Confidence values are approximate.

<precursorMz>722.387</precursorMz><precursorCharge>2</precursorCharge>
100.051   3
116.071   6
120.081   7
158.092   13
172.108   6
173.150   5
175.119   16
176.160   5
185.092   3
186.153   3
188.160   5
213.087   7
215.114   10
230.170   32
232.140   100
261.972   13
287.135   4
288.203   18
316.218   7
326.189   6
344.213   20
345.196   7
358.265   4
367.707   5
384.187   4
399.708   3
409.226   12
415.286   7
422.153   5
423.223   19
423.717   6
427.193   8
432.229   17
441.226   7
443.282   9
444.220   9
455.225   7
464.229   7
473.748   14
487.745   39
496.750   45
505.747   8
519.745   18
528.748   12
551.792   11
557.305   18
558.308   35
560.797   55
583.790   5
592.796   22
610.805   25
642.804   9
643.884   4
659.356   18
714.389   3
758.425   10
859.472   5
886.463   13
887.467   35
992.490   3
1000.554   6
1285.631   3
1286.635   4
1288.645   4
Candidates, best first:
  [TMT6plex]-NVDTVEIPDGR [0.99]
Modifications: a TMT 6/10/11-plex tag on the N-terminus; Explained intensity: 44%; Cleavages seen: 9 of 10; Protein's organism: Mus musculus; Order not fixed by the main ion series: P8-D9
Peaks accounted for:
100.051   3 (unknown)
116.071   6 (unknown)
120.081   7 (unknown)
158.092   13 (y1-NH3)
172.108   6 (unknown)
173.150   5 (unknown)
175.119   16 (y1)
176.160   5 (unknown)
185.092   3 (unknown)
186.153   3 (unknown)
188.160   5 (unknown)
213.087   7 (unknown)
215.114   10 (y2-NH3)
230.170   32 (intact tag)
232.140   100 (y2)
261.972   13 (unknown)
287.135   4 (unknown)
288.203   18 (unknown)
316.218   7 (a1)
326.189   6 (unknown)
344.213   20 (b1)
345.196   7 (unknown)
358.265   4 (unknown)
367.707   5 (unknown)
384.187   4 (unknown)
399.708   3 (unknown)
409.226   12 (unknown)
415.286   7 (a2)
422.153   5 (unknown)
423.223   19 (unknown)
423.717   6 (unknown)
427.193   8 (y4-NH3)
432.229   17 (unknown)
441.226   7 (unknown)
443.282   9 (b2)
444.220   9 (y4)
455.225   7 (unknown)
464.229   7 (unknown)
473.748   14 (unknown)
487.745   39 (unknown)
496.750   45 (unknown)
505.747   8 (unknown)
519.745   18 (unknown)
528.748   12 (unknown)
551.792   11 (unknown)
557.305   18 (y5)
558.308   35 (b3)
560.797   55 (unknown)
583.790   5 (unknown)
592.796   22 (unknown)
610.805   25 (unknown)
642.804   9 (unknown)
643.884   4 (unknown)
659.356   18 (b4)
714.389   3 (unknown)
758.425   10 (b5)
859.472   5 (a6)
886.463   13 (y8)
887.467   35 (b6)
992.490   3 (unknown)
1000.554   6 (b7)
1285.631   3 (unknown)
1286.635   4 (unknown)
1288.645   4 (unknown)

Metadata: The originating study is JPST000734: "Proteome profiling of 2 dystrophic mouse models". The sample material stems from Mus musculus. Recorded for this sample: strain: C57BL/6 background; material: tibialis anterior muscle; health: mixed: healthy and Duchenne muscular dystrophy models; time: 80 weeks of age; multiplexed genotypes: wild type, mdx, mdx52 (3 mice each); fraction: IEF fraction 14. Digestion enzyme: trypsin. MS instrument: Q Exactive | fragmentation: HCD.